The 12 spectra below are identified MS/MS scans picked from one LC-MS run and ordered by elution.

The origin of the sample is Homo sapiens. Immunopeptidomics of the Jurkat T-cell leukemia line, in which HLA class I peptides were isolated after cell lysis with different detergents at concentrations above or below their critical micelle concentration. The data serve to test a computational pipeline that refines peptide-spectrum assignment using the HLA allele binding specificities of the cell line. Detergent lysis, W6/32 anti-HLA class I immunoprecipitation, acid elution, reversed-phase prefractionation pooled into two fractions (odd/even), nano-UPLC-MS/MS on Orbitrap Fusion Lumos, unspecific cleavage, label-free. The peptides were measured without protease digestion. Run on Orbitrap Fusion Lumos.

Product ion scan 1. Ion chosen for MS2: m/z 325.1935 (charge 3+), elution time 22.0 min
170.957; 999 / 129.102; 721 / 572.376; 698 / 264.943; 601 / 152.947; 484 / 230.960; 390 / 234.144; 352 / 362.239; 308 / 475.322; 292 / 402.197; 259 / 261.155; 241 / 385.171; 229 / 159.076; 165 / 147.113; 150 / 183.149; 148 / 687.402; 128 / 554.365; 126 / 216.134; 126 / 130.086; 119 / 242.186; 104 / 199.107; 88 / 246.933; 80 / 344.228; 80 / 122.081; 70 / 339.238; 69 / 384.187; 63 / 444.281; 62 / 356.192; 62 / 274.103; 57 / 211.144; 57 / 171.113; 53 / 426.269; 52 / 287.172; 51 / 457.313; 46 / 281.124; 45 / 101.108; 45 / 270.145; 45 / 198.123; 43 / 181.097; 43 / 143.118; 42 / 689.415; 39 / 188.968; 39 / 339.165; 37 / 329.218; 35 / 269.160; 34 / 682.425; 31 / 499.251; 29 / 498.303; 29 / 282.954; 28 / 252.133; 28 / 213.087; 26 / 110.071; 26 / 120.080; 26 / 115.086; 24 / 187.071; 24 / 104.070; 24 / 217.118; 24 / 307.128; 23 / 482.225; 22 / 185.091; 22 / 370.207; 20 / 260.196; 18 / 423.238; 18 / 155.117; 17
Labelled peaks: a1+ at 101.108 | y1-H2O+ at 129.102 | y1-NH3+ at 130.086 | y1+ at 147.113 | int SA at 159.076 | int PL-CO at 183.149 | int DP-CO at 185.091 | int AD at 187.071 | b2-H2O+ at 198.123 | b2-NH3+ at 199.107 | int PL at 211.144 | int DP at 213.087 | b2+ at 216.134 | y2-NH3+ at 217.118 | y2+ at 234.144 | int LK at 242.186 | b3-H2O+ at 269.160 | b3-NH3+ at 270.145 | int SAD at 274.103 | b3+ at 287.172 | int LKS at 329.218 | int PLK at 339.238 | y3-H2O+ at 344.228 | y3+ at 362.239 | b4-H2O+ at 384.187 | b4-NH3+ at 385.171 | b4+ at 402.197 | y8++ at 423.238 | int PLKS at 426.269 | y4-H2O+ at 457.313 | y4+ at 475.322 | b5-NH3+ at 482.225 | b5+ at 499.251 | y5-H2O+ at 554.365 | y5+ at 572.376 | y6+ at 687.402
Proposed peptide: KSADPLKSK
P(correct): 0.99
Runners-up: none found
Precursor mass error: -1.8 ppm | Intensity explained: 58% | Species: Homo sapiens

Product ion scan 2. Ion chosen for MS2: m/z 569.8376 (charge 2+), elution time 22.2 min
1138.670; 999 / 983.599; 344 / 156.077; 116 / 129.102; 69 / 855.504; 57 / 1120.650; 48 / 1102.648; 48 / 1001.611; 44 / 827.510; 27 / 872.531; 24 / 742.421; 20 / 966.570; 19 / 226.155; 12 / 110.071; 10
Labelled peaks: imm(H) at 110.071 | y1+ at 156.077 | b6+ at 742.421 | a7+ at 827.510 | b7+ at 855.504 | b8-NH3+ at 966.570 | b8+ at 983.599 | prec+ at 1138.670
Proposed peptide: RLSEKQLKH
P(correct): 0.90
Runners-up: none found
Precursor mass error: -1.0 ppm | Intensity explained: 87% | Species: Homo sapiens

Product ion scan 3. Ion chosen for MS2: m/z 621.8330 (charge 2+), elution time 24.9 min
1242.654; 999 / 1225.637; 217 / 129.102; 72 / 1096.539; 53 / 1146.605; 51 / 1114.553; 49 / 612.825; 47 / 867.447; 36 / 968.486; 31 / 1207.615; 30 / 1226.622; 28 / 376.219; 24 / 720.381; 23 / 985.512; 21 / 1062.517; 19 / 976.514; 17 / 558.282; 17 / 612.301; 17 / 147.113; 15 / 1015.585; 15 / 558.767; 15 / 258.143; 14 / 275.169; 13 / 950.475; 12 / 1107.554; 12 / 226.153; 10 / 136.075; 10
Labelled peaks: y1-H2O+ at 129.102 | imm(Y) at 136.075 | y1+ at 147.113 | y2-NH3+ at 258.143 | y2+ at 275.169 | y3+ at 376.219 | prec-H2O++ at 612.825 | b6+ at 720.381 | b7+ at 867.447 | b8-H2O+ at 950.475 | b8+ at 968.486 | b9+ at 1096.539 | prec+ at 1242.654
Proposed peptide: SAYRNKFTQK
P(correct): 0.90
Runners-up: none found
Precursor mass error: -0.2 ppm | Intensity explained: 72% | Species: Homo sapiens

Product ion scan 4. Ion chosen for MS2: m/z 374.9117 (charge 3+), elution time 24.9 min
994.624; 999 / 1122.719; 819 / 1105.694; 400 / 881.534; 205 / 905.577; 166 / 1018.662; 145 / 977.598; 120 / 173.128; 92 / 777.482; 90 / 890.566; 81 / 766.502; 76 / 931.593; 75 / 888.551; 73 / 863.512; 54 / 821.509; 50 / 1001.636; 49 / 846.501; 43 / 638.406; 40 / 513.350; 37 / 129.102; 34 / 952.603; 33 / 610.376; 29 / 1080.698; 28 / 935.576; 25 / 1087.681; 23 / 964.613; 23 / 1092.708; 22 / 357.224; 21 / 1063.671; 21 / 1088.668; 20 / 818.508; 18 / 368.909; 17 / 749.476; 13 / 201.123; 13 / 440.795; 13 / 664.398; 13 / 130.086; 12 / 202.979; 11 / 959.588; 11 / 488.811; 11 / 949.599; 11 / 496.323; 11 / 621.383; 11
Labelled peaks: y1-H2O+ at 129.102 | y1-NH3+ at 130.086 | a2+ at 173.128 | b2+ at 201.123 | b3+ at 357.224 | prec-H2O+++ at 368.909 | b8++ at 488.811 | y4-NH3+ at 496.323 | y4+ at 513.350 | b5+ at 610.376 | y6-NH3+ at 749.476 | y6+ at 766.502 | b7-NH3+ at 846.501 | y7-NH3+ at 905.577 | b8-NH3+ at 959.588 | y8-NH3+ at 1018.662 | prec+ at 1122.719
Proposed peptide: SLRPRPRLK
P(correct): 0.99
Runners-up: none found
Precursor mass error: -1.1 ppm | Intensity explained: 38% | Species: Homo sapiens

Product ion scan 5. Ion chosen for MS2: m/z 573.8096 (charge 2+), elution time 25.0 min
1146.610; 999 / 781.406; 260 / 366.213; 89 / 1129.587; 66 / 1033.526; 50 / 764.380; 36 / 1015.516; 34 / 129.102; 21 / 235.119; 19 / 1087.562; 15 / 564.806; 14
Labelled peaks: y3+ at 366.213 | prec-H2O++ at 564.806 | b6-NH3+ at 764.380 | b6+ at 781.406 | b8+ at 1015.516 | prec+ at 1146.610
Proposed peptide: RPRQQDPHL
P(correct): 0.90
Runners-up: none found
Precursor mass error: -0.6 ppm | Intensity explained: 89% | Species: Homo sapiens

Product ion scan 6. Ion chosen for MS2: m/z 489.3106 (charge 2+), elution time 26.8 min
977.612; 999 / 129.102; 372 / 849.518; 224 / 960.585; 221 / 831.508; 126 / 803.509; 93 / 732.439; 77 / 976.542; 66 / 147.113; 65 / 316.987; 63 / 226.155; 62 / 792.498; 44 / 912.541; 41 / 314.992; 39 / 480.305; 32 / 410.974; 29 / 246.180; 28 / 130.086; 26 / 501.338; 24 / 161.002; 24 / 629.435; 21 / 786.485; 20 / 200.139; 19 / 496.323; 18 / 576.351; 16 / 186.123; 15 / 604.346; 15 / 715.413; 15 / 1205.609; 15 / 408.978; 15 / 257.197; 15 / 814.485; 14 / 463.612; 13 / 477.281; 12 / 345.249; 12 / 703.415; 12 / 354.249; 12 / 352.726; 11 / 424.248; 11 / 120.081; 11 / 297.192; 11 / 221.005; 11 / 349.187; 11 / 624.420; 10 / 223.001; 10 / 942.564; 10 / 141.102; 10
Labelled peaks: y1-H2O+ at 129.102 | y1-NH3+ at 130.086 | y1+ at 147.113 | b2+ at 186.123 | y2+ at 246.180 | y3+ at 345.249 | b3+ at 349.187 | b4+ at 477.281 | prec-H2O++ at 480.305 | y5+ at 501.338 | b5+ at 576.351 | y6+ at 629.435 | b7-NH3+ at 715.413 | b7+ at 732.439 | y7+ at 792.498 | a8+ at 803.509 | b8-NH3+ at 814.485 | b8+ at 831.508 | y8+ at 849.518 | prec+ at 977.612
Proposed peptide: KGYKVGVVK
P(correct): 0.99
Runners-up: none found
Precursor mass error: -0.3 ppm | Intensity explained: 74% | Species: Homo sapiens

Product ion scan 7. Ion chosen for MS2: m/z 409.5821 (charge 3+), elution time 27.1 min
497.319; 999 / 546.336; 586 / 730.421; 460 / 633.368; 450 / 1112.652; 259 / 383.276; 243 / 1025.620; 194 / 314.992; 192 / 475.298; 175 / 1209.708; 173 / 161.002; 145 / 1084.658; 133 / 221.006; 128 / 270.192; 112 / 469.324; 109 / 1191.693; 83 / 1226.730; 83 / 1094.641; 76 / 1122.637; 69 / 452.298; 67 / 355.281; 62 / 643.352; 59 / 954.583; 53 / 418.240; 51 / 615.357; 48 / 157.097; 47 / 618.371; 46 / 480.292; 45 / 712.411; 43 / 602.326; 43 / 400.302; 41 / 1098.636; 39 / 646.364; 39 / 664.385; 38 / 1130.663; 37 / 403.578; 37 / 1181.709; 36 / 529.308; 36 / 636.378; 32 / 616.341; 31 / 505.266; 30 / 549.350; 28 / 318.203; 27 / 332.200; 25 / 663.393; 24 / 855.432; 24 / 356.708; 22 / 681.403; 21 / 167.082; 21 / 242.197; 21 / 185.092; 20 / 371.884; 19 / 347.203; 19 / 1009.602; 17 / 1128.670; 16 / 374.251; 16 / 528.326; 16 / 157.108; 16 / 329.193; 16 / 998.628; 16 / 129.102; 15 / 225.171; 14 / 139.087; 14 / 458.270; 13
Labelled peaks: y1-H2O+ at 129.102 | int PS-CO at 157.097 | int PS-H2O at 167.082 | int PS at 185.092 | a2+ at 242.197 | b2+ at 270.192 | int ATR at 329.193 | b6-H2O++ at 332.200 | a3+ at 355.281 | y7-H2O++ at 356.708 | y3+ at 374.251 | b3+ at 383.276 | prec-H2O+++ at 403.578 | b8-H2O++ at 418.240 | y4-NH3+ at 458.270 | a4+ at 469.324 | y4+ at 475.298 | b4-NH3+ at 480.292 | b4+ at 497.319 | y5-H2O+ at 528.326 | y5-NH3+ at 529.308 | y5+ at 546.336 | y6-H2O+ at 615.357 | y6-NH3+ at 616.341 | y6+ at 633.368 | b6-H2O+ at 663.393 | b6+ at 681.403 | y7-H2O+ at 712.411 | y7+ at 730.421 | prec+ at 1226.730
Proposed peptide: RLLNPSATRAK
P(correct): 0.99
Runners-up: none found
Precursor mass error: -0.8 ppm | Intensity explained: 63% | Species: Homo sapiens

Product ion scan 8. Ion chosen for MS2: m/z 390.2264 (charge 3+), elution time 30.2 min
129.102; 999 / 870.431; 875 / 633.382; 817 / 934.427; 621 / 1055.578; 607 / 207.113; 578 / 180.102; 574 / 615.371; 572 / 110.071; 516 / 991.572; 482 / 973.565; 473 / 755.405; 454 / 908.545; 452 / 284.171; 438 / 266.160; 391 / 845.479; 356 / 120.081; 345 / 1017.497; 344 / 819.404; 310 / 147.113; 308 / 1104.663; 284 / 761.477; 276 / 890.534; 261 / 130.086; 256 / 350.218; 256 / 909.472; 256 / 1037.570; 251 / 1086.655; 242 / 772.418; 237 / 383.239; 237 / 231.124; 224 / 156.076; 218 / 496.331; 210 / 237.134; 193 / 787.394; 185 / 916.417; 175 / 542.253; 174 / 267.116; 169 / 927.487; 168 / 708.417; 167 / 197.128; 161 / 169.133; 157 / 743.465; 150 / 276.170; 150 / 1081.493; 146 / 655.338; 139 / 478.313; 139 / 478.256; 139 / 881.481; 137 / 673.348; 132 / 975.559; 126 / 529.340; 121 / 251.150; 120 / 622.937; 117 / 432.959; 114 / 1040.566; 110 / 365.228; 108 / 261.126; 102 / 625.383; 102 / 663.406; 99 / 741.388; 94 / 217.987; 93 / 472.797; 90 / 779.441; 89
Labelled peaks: imm(H) at 110.071 | imm(F) at 120.081 | y1-H2O+ at 129.102 | y1-NH3+ at 130.086 | y1+ at 147.113 | b2-CH4SO+ at 197.128 | b2+ at 261.126 | y2-H2O+ at 266.160 | y2+ at 284.171 | int HLV at 350.218 | y3-H2O+ at 365.228 | y3+ at 383.239 | y4-H2O+ at 478.313 | y5+ at 633.382 | b5-H2O+ at 655.338 | b5+ at 673.348 | y6+ at 761.477 | y7+ at 908.545 | y8+ at 1055.578
Proposed peptide: LM(+15.99)FKHLVHK
P(correct): 0.99
Runners-up: none found
Precursor mass error: -1.1 ppm | Intensity explained: 37% | Species: Homo sapiens

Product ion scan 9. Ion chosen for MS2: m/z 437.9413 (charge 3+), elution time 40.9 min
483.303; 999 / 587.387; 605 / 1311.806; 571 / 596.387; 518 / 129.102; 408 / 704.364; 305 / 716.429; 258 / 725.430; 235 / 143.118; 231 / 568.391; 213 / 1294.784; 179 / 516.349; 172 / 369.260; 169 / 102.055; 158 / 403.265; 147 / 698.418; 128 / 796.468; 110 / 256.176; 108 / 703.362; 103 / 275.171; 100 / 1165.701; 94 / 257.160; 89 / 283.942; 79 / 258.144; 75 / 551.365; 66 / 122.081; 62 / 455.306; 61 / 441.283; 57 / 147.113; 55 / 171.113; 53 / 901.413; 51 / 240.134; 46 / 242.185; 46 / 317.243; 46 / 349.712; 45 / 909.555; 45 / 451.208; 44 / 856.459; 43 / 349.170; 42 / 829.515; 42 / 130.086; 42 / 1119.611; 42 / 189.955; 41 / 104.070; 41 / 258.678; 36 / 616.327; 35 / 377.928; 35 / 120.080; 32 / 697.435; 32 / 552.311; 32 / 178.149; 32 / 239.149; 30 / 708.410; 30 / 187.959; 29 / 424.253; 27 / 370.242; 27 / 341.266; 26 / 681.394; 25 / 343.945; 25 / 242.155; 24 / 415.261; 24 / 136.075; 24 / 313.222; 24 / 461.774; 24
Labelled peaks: imm(E) at 102.055 | b2-NH3++ at 120.080 | y1-H2O+ at 129.102 | y1-NH3+ at 130.086 | y1+ at 147.113 | b2-NH3+ at 239.149 | b4++ at 242.155 | int LK at 242.185 | b2+ at 256.176 | y2-H2O+ at 257.160 | y2-NH3+ at 258.144 | y4++ at 258.678 | y2+ at 275.171 | int ALK at 313.222 | a3+ at 341.266 | y6-H2O++ at 349.712 | b3+ at 369.260 | int LKQ at 370.242 | y3+ at 403.265 | y7++ at 415.261 | int ALKQ at 441.283 | a4+ at 455.306 | b4+ at 483.303 | y4+ at 516.349 | a5+ at 568.391 | y5+ at 587.387 | b5+ at 596.387 | a6+ at 697.435 | y6-H2O+ at 698.418 | y6+ at 716.429 | b6+ at 725.430 | b7+ at 796.468 | y7+ at 829.515 | b8+ at 909.555 | b10+ at 1165.701 | prec+ at 1311.806
Proposed peptide: RVLNLEALKQK
P(correct): 0.99
Runners-up: none found
Precursor mass error: -1.0 ppm | Intensity explained: 76%

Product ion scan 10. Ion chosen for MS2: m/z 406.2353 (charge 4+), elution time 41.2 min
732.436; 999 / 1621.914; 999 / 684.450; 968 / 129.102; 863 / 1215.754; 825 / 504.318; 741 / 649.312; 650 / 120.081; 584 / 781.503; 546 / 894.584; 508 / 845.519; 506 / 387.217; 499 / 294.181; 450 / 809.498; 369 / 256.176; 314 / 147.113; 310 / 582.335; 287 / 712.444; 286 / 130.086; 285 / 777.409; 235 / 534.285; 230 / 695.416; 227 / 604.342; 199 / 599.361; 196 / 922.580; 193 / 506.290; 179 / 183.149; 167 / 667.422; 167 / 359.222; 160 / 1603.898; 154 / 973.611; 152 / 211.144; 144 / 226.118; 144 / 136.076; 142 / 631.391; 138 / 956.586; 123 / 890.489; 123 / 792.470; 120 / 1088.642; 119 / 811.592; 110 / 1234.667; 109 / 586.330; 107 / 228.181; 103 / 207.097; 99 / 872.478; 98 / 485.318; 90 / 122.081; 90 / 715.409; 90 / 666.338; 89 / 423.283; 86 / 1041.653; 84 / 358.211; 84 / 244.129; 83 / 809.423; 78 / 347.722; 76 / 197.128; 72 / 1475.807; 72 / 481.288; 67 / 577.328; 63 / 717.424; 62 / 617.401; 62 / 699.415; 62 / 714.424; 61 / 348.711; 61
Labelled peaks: b2-NH3++ at 120.081 | y1-H2O+ at 129.102 | y1-NH3+ at 130.086 | y1+ at 147.113 | a2+ at 228.181 | b2+ at 256.176 | y6-NH3++ at 358.211 | a3+ at 359.222 | b3+ at 387.217 | a4+ at 506.290 | b4+ at 534.285 | y5+ at 631.391 | b5+ at 649.312 | y6-H2O+ at 714.424 | y6-NH3+ at 715.409 | y6+ at 732.436 | b6+ at 777.409 | y7+ at 845.519 | b7-H2O+ at 872.478 | b7+ at 890.489 | y8-NH3+ at 956.586 | y8+ at 973.611 | y9+ at 1088.642 | b10+ at 1234.667 | b12+ at 1475.807 | prec+ at 1621.914
Proposed peptide: RVMFDKITSRIQK
P(correct): 0.99
Runners-up: none found
Precursor mass error: -0.8 ppm | Intensity explained: 49% | Species: Homo sapiens
Probably mixed in: RVKTNLPIFK [z=3] - y2+ at 294.181 | b4+ at 485.318 | y4+ at 504.318 | b5+ at 599.361 | y5+ at 617.401 | b6+ at 712.444 | b7+ at 809.498 | b8+ at 922.580

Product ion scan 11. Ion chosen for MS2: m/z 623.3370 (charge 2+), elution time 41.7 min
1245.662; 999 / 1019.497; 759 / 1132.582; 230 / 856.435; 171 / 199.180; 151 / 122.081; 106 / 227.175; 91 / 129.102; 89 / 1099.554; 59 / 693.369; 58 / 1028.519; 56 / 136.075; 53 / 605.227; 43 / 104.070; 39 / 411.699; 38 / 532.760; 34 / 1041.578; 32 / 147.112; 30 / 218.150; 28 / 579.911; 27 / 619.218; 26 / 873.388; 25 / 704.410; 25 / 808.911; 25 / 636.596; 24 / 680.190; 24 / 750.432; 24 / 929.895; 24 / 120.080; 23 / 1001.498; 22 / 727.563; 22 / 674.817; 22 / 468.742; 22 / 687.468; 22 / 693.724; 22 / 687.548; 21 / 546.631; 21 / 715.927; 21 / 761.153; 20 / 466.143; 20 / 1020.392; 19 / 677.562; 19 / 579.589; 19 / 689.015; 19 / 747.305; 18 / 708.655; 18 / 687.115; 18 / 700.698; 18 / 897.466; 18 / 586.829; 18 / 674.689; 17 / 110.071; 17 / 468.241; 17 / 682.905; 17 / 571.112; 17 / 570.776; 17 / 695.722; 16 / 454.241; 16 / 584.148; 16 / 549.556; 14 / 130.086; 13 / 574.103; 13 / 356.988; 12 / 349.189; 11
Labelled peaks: y1-H2O+ at 129.102 | y1-NH3+ at 130.086 | imm(Y) at 136.075 | y1+ at 147.112 | a2+ at 199.180 | y2+ at 218.150 | b2+ at 227.175 | y3+ at 349.189 | y6+ at 693.369 | y7+ at 856.435 | y8+ at 1019.497 | b8+ at 1028.519 | b9+ at 1099.554 | y9+ at 1132.582 | prec+ at 1245.662
Proposed peptide: LLYYSRTMAK
P(correct): 0.99
Runners-up: none found
Precursor mass error: +0.6 ppm | Intensity explained: 71% | Species: Homo sapiens

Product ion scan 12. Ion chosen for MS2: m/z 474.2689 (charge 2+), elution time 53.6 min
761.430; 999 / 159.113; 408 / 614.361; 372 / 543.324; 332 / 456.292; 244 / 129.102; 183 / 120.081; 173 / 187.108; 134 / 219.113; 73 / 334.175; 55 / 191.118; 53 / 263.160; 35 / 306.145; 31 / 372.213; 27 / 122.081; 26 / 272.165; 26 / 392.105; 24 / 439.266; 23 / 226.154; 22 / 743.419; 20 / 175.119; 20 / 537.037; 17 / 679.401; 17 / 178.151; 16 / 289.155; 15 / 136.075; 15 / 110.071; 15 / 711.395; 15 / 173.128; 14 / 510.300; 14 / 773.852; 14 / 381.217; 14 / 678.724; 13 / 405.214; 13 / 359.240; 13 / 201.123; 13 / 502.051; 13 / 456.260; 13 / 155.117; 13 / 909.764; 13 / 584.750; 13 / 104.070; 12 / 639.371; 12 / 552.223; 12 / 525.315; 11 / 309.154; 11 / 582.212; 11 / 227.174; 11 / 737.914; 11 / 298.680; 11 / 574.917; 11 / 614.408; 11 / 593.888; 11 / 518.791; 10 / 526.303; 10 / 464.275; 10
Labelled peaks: imm(F) at 120.081 | a2+ at 159.113 | y1+ at 175.119 | b2+ at 187.108 | int FA-CO at 191.118 | int FA at 219.113 | y5-H2O++ at 263.160 | y5++ at 272.165 | y6-H2O++ at 298.680 | int FAS at 306.145 | b3+ at 334.175 | y3+ at 359.240 | y7-H2O++ at 372.213 | y7++ at 381.217 | b4+ at 405.214 | y4-NH3+ at 439.266 | y4+ at 456.292 | y5-H2O+ at 525.315 | y5-NH3+ at 526.303 | y5+ at 543.324 | y6+ at 614.361 | y7-H2O+ at 743.419 | y7+ at 761.430
Proposed peptide: SVFASPALR
P(correct): 0.99
Runners-up: none found
Precursor mass error: -0.4 ppm | Intensity explained: 83% | Species: Homo sapiens